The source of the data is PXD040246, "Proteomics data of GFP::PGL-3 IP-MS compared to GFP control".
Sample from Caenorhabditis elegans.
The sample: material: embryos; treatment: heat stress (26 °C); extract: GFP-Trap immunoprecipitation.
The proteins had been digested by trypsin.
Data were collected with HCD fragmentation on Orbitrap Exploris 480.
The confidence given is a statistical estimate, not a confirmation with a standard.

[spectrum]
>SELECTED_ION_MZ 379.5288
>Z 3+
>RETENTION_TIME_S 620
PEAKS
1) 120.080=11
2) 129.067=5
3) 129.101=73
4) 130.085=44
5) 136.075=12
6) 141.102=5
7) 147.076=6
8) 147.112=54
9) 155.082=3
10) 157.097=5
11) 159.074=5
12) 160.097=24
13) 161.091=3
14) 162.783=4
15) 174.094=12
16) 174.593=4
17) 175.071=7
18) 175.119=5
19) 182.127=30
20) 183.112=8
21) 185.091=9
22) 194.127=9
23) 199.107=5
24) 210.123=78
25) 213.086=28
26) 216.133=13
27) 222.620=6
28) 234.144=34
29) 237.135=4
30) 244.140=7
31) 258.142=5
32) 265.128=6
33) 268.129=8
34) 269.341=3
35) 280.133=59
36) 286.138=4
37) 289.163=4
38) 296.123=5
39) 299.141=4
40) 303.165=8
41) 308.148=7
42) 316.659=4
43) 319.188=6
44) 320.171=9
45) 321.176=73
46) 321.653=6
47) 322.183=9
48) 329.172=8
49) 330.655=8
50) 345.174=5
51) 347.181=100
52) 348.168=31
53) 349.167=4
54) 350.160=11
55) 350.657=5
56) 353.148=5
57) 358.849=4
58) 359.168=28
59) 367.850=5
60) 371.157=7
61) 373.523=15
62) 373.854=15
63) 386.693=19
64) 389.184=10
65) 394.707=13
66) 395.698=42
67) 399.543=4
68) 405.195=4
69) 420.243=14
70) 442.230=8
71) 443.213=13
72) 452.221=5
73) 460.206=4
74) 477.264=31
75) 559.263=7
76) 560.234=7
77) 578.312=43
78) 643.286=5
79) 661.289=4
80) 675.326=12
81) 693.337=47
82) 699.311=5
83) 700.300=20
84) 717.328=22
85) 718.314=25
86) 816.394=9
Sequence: not identified
Measured neutral mass: 1135.565 Da